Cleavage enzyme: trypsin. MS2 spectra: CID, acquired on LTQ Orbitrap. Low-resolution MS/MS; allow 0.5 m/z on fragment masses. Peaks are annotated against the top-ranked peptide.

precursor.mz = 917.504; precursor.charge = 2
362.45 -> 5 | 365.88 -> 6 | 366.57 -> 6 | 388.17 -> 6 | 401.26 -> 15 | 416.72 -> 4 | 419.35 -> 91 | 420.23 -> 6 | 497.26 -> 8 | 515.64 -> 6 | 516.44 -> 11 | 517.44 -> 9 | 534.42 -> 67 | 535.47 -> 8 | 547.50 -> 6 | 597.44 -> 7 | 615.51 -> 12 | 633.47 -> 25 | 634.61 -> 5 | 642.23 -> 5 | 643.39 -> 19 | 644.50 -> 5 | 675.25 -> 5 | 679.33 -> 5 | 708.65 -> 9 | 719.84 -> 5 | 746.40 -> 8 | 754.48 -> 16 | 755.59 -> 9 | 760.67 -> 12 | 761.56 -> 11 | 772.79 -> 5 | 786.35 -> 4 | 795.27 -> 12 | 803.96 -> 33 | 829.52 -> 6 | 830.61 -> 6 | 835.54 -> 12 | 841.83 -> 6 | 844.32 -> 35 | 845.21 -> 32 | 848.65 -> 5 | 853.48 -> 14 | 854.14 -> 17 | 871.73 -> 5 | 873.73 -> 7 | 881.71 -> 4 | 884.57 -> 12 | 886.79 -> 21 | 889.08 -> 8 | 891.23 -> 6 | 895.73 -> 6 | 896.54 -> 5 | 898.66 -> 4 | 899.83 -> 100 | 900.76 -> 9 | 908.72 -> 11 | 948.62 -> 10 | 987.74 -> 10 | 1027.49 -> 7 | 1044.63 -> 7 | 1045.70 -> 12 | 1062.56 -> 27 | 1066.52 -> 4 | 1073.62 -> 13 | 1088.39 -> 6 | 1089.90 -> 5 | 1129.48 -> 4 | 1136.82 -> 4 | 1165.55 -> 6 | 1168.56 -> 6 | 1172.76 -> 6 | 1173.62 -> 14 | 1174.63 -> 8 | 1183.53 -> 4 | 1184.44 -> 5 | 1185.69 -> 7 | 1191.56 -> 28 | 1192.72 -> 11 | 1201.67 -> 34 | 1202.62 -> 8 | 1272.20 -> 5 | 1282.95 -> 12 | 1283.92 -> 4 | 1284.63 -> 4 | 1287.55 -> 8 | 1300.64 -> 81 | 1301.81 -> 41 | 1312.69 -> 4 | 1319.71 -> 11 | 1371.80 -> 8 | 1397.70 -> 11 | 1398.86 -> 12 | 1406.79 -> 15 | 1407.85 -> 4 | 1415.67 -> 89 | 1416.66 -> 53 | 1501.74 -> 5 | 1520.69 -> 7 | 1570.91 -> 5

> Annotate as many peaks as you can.
419.35 (y5), 534.42 (y6), 633.47 (y7), 746.40 (y8), 948.62 (y10), 1062.56 (y11), 1191.56 (y12), 1319.71 (y13), 1406.79 (y14), 760.67 (y15^2), 803.96 (y16^2), 853.48 (y17^2), 643.39 (b6), 987.74 (b9), 1201.67 (b11), 1300.64 (b12), 1415.67 (b13), 708.65 (b13^2), 401.26 (y5-H2O), 829.52 (y9-H2O), 1044.63 (y11-H2O), 1501.74 (y15-H2O), 497.26 (b5-H2O), 754.48 (b7-H2O), 1397.70 (b13-H2O), 1398.86 (b13-NH3), 615.51 (a6), 844.32 (b17^2 or y17-H2O^2), 1173.62 (y12-H2O or a11), 908.72 (precursor-H2O^2), 420.23 (y5 13C), 535.47 (y6 13C), 634.61 (y7 13C), 644.50 (b6 13C), 1192.72 (y12 13C), 1202.62 (b11 13C), 1301.81 (b12 13C), 1407.85 (y14 13C), 1416.66 (b13 13C)

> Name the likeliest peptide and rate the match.
KVSISKENTTIVDGSGAK (0.99)

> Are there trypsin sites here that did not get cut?
2, on the C-terminal side of K1 and K6.